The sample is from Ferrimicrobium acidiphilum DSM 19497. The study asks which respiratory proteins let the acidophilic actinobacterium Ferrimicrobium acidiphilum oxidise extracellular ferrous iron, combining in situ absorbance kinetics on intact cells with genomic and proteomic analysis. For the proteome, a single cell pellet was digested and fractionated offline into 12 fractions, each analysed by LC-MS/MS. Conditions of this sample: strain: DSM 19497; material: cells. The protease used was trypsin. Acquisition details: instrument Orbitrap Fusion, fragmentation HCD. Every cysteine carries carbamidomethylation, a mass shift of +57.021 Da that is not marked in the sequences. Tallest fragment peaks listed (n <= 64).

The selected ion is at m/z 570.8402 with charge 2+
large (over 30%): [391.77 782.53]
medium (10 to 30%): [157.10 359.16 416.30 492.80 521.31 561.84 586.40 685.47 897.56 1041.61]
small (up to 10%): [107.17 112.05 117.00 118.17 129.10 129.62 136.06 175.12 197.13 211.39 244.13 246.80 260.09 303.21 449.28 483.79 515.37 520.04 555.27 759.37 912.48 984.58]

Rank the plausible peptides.
VGSDPVAVLKR 0.99

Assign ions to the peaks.
- 175.12: y1+
- 303.21: y2+
- 416.30: y3+
- 515.37: y4+
- 586.40: y5+
- 685.47: y6+
- 782.53: y7+
- 391.77: y7++
- 897.56: y8+
- 449.28: y8++
- 984.58: y9+
- 492.80: y9++
- 1041.61: y10+
- 521.31: y10++
- 157.10: b2+
- 244.13: b3+
- 359.16: b4+
- 555.27: b6+
- 483.79: b10++
- 129.10: a2+
- 561.84: precursor-H2O++
- 197.13: internal PV
- 260.09: internal GSD

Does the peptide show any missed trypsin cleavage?
Uncut after K10; total 1.